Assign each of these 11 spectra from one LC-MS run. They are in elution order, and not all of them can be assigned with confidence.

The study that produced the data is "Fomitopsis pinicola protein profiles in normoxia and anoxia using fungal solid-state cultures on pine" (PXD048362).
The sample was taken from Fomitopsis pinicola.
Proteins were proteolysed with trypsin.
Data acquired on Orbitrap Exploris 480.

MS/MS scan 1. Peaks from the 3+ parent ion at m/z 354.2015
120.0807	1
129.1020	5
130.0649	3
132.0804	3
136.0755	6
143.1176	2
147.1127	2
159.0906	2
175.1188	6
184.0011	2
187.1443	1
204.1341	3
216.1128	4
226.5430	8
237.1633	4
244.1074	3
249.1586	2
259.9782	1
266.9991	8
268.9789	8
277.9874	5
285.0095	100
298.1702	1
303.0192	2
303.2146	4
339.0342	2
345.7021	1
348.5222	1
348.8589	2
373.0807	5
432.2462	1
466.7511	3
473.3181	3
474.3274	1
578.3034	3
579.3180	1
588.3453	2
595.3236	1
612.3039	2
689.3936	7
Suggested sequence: KGWTDGLKR
Probability: 90%
Competing matches: none close
Ions assigned: 159.0906 is immonium W; 175.1188 is y1; 237.1633 is y4^2+; 303.2146 is y2; 348.5222 is precursor-NH3^3+; 348.8589 is precursor-NH3^3+ M+1; 466.7511 is y8^2+; 473.3181 is y4; 588.3453 is y5; 689.3936 is y6

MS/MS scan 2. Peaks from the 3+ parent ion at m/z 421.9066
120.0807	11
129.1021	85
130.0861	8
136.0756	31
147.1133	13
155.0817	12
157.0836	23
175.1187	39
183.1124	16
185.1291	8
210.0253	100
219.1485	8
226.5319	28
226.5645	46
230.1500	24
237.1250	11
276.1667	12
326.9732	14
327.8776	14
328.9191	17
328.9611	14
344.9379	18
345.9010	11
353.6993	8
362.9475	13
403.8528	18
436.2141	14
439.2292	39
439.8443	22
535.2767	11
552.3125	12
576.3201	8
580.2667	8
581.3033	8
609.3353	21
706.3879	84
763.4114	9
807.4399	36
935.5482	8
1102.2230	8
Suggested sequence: LNTKTPGLYTR
Probability: 99%
Competing matches: none close
Ions assigned: 136.0756 is immonium Y; 175.1187 is y1; 276.1667 is y2; 353.6993 is y6^2+; 439.2292 is y3; 552.3125 is y4; 609.3353 is y5; 706.3879 is y6; 807.4399 is y7

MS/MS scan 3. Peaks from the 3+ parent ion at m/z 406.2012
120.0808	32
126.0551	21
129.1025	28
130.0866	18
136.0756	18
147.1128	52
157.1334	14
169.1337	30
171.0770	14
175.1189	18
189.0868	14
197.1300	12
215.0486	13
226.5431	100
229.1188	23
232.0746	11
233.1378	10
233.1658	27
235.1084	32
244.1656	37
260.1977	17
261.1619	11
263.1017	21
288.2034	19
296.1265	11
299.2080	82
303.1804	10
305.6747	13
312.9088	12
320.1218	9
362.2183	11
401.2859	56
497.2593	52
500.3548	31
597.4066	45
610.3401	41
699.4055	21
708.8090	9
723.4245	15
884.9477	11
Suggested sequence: AC[Carbamidomethyl]DFLLGHQR
Probability: 99%
Competing matches: none close
Ions assigned: 120.0808 is immonium F; 175.1189 is y1; 232.0746 is b2; 303.1804 is y2; 305.6747 is y5^2+; 362.2183 is y6^2+; 497.2593 is y4; 610.3401 is y5; 723.4245 is y6

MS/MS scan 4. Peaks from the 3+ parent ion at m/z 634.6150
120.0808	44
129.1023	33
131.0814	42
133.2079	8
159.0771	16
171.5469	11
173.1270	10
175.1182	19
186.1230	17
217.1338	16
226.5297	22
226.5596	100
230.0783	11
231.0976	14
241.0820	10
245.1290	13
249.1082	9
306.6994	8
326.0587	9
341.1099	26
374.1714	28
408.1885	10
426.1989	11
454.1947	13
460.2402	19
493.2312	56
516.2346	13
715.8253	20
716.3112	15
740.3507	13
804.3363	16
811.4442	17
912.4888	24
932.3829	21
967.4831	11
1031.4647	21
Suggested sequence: EGGDIADNVVQHTM[Oxidation]EDR
Probability: 90%
Competing matches: none close
Ions assigned: 159.0771 is a2; 175.1182 is y1; 230.0783 is internal GGD; 341.1099 is b4-H2O; 454.1947 is b5-H2O; 516.2346 is y8^2+; 715.8253 is y12^2+; 804.3363 is y6; 1031.4647 is y8

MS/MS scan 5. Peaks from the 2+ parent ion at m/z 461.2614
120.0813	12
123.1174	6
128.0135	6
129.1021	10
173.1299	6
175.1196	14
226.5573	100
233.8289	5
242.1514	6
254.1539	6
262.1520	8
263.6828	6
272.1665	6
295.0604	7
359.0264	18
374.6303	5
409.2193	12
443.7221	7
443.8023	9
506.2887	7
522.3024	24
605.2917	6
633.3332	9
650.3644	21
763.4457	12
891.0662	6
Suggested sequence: ASLQLFSR
Probability: 99%
Competing matches: none close
Ions assigned: 120.0813 is immonium F; 175.1196 is y1; 254.1539 is b3-H2O; 262.1520 is y2; 409.2193 is y3; 522.3024 is y4; 633.3332 is y5-NH3; 650.3644 is y5; 763.4457 is y6

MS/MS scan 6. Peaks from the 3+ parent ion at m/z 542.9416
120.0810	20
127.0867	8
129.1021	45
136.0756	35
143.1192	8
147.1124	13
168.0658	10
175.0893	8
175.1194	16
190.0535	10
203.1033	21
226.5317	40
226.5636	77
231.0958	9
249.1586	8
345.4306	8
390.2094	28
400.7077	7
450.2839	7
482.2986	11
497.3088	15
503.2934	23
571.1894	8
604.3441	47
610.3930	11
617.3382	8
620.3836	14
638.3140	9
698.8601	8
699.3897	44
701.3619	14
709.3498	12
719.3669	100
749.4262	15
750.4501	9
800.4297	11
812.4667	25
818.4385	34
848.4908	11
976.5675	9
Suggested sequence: TEYEQQVEAVFRK
Probability: 99%
Competing matches: none close
Ions assigned: 120.0810 is immonium F; 129.1021 is y1-H2O; 136.0756 is immonium Y; 147.1124 is y1; 203.1033 is a2; 231.0958 is b2; 450.2839 is y3; 617.3382 is y10^2+; 620.3836 is y5; 698.8601 is y11^2+; 749.4262 is y6; 848.4908 is y7; 976.5675 is y8

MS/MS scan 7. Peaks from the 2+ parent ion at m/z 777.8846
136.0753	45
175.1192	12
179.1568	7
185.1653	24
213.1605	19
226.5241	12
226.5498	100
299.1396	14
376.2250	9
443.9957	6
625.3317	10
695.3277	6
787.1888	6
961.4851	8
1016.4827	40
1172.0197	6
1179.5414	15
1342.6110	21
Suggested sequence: LVYYGGNYSTYVR
Probability: 90%
Competing matches: none close
Ions assigned: 136.0753 is immonium Y; 175.1192 is y1; 185.1653 is a2; 213.1605 is b2; 376.2250 is b3; 625.3317 is y5; 1016.4827 is y9; 1179.5414 is y10; 1342.6110 is y11

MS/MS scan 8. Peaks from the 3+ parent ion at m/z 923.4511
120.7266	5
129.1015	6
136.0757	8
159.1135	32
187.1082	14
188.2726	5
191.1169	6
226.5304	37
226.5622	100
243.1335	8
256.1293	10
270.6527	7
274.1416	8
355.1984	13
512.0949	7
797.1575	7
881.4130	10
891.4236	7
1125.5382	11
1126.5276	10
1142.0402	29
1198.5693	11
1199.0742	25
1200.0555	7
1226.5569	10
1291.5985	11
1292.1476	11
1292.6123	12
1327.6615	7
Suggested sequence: SVSVLSGDNIRADLDTPFSYTPEER
Probability: 90%
Competing matches: none close
Ions assigned: 136.0757 is immonium Y; 159.1135 is a2; 187.1082 is b2; 256.1293 is b3-H2O; 274.1416 is b3; 355.1984 is b4-H2O; 881.4130 is y7; 1125.5382 is y9; 1142.0402 is y20^2+; 1198.5693 is y21^2+; 1199.0742 is y21^2+ M+1; 1226.5569 is y10; 1291.5985 is y23^2+

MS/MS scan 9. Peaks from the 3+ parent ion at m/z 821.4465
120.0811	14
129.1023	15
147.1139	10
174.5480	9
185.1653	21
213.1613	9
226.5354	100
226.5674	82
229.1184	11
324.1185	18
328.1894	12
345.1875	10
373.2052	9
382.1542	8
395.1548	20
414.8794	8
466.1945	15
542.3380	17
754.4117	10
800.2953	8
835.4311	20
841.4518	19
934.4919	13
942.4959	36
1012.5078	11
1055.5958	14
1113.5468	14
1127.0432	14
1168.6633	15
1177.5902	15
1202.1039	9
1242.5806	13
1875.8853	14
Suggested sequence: QPDAALGTVVENVLLTSPDAPAKR
Probability: 90%
Competing matches: none close
Ions assigned: 324.1185 is b3-NH3; 395.1548 is b4-NH3; 466.1945 is b5-NH3; 542.3380 is y5; 754.4117 is y7; 835.4311 is b9-H2O; 841.4518 is y8; 934.4919 is b10-H2O; 942.4959 is y9; 1168.6633 is y11; 1177.5902 is b12-H2O

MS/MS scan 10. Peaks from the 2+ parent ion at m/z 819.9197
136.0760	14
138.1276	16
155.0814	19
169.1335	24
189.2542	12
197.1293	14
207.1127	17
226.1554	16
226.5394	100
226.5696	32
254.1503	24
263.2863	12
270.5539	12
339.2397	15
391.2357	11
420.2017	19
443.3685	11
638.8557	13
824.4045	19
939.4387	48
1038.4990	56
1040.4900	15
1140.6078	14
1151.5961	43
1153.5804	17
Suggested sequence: SFGPVLVDQLYGGMR
Probability: 90%
Competing matches: none close
Ions assigned: 136.0760 is immonium Y; 207.1127 is a2; 254.1503 is internal GPV; 420.2017 is y4; 824.4045 is y7; 939.4387 is y8; 1038.4990 is y9; 1151.5961 is y10

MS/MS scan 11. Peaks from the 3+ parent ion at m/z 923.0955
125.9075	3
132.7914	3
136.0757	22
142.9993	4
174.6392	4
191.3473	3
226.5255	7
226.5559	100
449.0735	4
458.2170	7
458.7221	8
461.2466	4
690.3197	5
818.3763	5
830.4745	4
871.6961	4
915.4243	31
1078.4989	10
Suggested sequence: LLEDNALDGLDIDYEYPQNDSQAR
Probability: 60%
Competing matches: something else - 40%
Ions assigned: 136.0757 is immonium Y; 458.2170 is y8^2+; 458.7221 is y8^2+ M+1; 461.2466 is y4; 690.3197 is y6; 818.3763 is y7; 915.4243 is y8; 1078.4989 is y9